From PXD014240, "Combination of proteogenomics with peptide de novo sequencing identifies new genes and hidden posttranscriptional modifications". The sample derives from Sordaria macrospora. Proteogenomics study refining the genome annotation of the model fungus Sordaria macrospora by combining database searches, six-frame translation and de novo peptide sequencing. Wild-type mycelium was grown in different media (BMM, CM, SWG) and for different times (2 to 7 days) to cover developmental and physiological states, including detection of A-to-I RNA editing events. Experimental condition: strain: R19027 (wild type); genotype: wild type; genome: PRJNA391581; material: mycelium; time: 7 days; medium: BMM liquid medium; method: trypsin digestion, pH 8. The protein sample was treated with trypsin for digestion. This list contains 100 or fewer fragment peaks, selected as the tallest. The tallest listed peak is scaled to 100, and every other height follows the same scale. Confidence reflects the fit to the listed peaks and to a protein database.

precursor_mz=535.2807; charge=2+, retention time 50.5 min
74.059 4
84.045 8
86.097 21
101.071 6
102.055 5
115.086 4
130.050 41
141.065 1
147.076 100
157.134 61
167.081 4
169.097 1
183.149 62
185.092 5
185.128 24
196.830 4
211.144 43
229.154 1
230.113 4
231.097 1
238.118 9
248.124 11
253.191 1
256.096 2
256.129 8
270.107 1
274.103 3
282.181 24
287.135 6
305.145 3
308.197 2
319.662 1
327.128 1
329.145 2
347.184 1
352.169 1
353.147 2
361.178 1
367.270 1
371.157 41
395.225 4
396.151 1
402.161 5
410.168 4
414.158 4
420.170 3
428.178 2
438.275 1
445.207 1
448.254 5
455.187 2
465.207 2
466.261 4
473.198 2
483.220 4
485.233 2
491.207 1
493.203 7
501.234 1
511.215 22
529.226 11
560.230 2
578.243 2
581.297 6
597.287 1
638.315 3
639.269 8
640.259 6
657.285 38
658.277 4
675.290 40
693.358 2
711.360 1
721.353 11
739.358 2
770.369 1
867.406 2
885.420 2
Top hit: AIPLPSADGTQ (99%)
Error: +1.6 ppm
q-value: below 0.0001
Protein match: Ubiquitin carboxyl-terminal hydrolase (SMACR_06800, A0A8S8ZPZ3)
Organism: Sordaria macrospora
Measured neutral mass: 1068.547 Da
What each peak is:
y1	147.076
y2	248.124
y3	305.145
y4	420.170
y5	491.207
y6	578.243
y7	675.290
y9	885.420
b2	185.128
b3	282.181
y1-NH3	130.050
y2-H2O	230.113
y2-NH3	231.097
y3-H2O	287.135
y4-H2O	402.161
y5-H2O	473.198
y6-H2O	560.230
y7-H2O	657.285
y7-NH3	658.277
y8-H2O	770.369
y9-H2O	867.406
a2	157.134
int PS-H2O	167.081
int IP-CO	183.149
int PS	185.092
int IP	211.144
int PSA-H2O	238.118
int PSA	256.129
int SAD	274.103
int PLP	308.197
int PSAD	371.157
int PLPS	395.225
int PSADG	428.178
int PLPSA	466.261
int PSADGT	529.226
imm(T)	74.059
imm(Q-NH3)	84.045
imm(L/I)	86.097
imm(Q)	101.071